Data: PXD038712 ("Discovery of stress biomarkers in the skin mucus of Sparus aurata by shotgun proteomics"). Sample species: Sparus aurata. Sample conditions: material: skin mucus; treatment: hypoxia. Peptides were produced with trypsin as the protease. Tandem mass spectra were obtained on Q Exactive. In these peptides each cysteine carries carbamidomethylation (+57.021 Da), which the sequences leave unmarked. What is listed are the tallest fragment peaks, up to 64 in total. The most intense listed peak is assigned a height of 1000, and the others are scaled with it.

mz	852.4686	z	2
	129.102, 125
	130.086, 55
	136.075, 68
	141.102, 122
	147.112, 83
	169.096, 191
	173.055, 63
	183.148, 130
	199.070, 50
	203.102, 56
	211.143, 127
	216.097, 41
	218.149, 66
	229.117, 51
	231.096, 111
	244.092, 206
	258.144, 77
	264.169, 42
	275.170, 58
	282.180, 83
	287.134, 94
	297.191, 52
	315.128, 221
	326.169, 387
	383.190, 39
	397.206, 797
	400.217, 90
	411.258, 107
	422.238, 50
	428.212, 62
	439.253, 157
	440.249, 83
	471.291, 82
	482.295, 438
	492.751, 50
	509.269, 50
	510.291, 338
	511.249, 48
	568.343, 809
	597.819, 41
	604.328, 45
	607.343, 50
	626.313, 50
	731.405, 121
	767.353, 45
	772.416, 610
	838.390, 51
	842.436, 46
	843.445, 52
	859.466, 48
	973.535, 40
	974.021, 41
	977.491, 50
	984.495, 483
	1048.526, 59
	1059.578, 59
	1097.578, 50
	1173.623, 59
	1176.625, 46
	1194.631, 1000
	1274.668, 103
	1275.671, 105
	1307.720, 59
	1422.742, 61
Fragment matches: y1 147.112; y2 218.149; y5 604.328; y7 772.416; y9 984.495; y9(2+) 492.751; y10 1097.578; y11 1194.631; y11(2+) 597.819; y12 1307.720; y13 1422.742; b2 169.096; b3 282.180; b4 397.206; b5 510.291; b6 607.343; y1-18 129.102; y1-17 130.086; y11-18 1176.625; b3-18 264.169; a2 141.102; a5 482.295; internal PL-28 183.148; internal PL 211.143; internal LD 229.117; internal KE 258.144; internal PAK 297.191; internal PLD 326.169; internal PLDI 439.253; internal PDPAK 509.269; internal PAKEEA 626.313
Likeliest peptide: APLDIPIPDPAKEEAK
How sure: 99%
Calculated monoisotopic mass: 1702.9142 Da; Error: +5.0 ppm; Share of listed intensity explained: 65%; Bonds covered: 10 of 15; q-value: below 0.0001; From protein: Proteasome activator complex subunit 1 (PSME1, A0A671VJV3); Location: 82-97; Species: Sparus aurata; Neutral mass: 1702.923 Da; Order not fixed by the main ion series: A1-P2, P8-D9, P10-A11, K12-E14